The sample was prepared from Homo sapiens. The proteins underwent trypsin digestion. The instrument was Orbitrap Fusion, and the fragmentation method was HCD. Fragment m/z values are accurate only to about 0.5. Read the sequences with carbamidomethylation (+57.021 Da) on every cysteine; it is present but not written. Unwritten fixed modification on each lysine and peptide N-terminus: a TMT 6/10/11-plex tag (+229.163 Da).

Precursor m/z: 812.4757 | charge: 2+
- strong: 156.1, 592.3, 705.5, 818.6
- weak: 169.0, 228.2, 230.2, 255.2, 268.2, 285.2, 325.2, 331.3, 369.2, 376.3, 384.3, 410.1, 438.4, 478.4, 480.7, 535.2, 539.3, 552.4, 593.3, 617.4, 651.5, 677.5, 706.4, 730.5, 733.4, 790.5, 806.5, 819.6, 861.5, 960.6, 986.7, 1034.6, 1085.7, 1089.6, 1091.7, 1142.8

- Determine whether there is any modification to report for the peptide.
  No, none to report.

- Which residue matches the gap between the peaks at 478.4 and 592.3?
  Observed difference: 113.9. Matching residue: asparagine (N). Residue mass: 114.0.

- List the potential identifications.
  TFNLIPAVGLNVH (secure)

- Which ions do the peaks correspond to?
  y1 = 156.1 | y2 = 255.2 | y3 = 369.2 | y5 = 539.3 | y8 = 806.5 | b1 = 331.3 | b2 = 478.4 | b3 = 592.3 | b4 = 705.5 | b5 = 818.6 | b7 = 986.7 | b8 = 1085.7 | b9 = 1142.8 | a4 = 677.5 | a5 = 790.5 | b3 iso1 = 593.3 | b4 iso1 = 706.4 | b5 iso1 = 819.6

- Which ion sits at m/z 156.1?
  m/z 156.1, ion y1, the last residue (H), charge 1+.

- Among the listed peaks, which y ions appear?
  y1, y2, y3, y5 and y8.